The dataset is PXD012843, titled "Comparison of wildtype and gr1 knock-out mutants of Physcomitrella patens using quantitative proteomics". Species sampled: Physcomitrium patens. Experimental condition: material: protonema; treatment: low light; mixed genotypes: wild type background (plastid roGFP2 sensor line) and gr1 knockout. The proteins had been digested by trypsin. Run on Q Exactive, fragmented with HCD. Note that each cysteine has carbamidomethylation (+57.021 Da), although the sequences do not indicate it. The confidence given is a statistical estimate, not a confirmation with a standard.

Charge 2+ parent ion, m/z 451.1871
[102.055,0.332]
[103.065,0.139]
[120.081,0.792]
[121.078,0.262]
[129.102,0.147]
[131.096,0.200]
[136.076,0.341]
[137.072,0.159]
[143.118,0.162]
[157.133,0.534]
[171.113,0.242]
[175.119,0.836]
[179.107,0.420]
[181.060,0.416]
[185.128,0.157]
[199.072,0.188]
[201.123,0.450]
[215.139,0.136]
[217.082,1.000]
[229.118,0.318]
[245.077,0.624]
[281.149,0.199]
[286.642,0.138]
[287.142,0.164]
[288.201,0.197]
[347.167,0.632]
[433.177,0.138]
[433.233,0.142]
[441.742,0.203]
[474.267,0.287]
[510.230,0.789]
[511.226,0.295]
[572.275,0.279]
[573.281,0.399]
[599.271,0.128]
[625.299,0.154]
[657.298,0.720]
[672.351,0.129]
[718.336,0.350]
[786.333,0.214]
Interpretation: DEFYGDR
ID confidence: firm, 98%
Modifications: none
Calculated monoisotopic mass: 900.3614 Da
Error: -1.9 ppm
Backbone bonds with an ion: 4 of 6
Protein match: VOC domain-containing protein (LOC112276492, A9T8D9)
Position in protein: 109-115
Organism: Physcomitrium patens
Order taken from the database: D1-E2, G5-D6
Identified fragments: imm. E 102.055; imm. F 120.081; imm. Y 136.076; y1 175.119; a2 217.082; b2 245.077; y3 347.167; y4 510.230; y5 657.298